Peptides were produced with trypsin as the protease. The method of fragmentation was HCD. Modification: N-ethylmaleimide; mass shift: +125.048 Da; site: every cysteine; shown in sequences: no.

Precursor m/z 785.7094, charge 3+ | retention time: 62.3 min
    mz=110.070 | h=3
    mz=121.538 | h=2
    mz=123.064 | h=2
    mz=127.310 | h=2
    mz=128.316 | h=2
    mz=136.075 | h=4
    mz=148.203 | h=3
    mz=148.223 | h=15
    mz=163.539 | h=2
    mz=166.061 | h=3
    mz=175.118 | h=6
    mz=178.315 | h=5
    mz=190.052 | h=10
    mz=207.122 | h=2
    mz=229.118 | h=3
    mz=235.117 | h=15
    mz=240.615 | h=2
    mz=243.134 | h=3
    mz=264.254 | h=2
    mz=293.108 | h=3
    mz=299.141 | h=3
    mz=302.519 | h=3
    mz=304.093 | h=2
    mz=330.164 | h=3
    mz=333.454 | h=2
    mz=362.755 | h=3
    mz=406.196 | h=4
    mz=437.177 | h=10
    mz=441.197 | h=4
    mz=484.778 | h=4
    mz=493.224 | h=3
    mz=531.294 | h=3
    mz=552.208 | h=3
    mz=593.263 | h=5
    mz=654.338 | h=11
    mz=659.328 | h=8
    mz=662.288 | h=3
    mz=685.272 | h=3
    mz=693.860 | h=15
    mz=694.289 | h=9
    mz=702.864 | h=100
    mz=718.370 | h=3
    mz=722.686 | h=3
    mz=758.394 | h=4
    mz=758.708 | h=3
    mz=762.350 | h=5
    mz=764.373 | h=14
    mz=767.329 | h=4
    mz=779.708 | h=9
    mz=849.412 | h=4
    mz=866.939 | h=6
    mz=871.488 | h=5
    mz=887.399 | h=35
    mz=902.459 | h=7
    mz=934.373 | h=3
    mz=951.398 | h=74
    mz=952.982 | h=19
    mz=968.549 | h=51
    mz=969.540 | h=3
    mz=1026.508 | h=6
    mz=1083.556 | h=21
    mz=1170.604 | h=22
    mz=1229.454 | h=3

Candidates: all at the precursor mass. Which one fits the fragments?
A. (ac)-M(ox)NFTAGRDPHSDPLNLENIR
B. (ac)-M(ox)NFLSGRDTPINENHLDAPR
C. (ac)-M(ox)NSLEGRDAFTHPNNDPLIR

Chosen: A ((ac)-M(ox)NFTAGRDPHSDPLNLENIR). For the b and y ions, the match counts are 19 for A, 6 for B and 5 for C.

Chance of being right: 99%
Peaks accounted for: [(110.070, "immonium H"), (175.118, "y1"), (190.052, "b1"), (207.122, "int. PH-CO"), (235.117, "int. PH"), (243.134, "int. LE"), (304.093, "b2"), (437.177, "int. DPHS"), (484.778, "y8++"), (531.294, "y4"), (552.208, "b4"), (593.263, "b10++"), (654.338, "y11++"), (685.272, "b12-H2O++"), (693.860, "y12-H2O++"), (694.289, "b12++"), (702.864, "y12++"), (764.373, "p-CH4SO+++"), (779.708, "p-H2O+++"), (866.939, "y15++"), (871.488, "y7"), (887.399, "b8-CH4SO"), (902.459, "y16++"), (934.373, "b8-NH3"), (951.398, "b8"), (952.982, "y17++"), (968.549, "y8"), (1026.508, "y18++"), (1083.556, "y19++"), (1170.604, "y10")]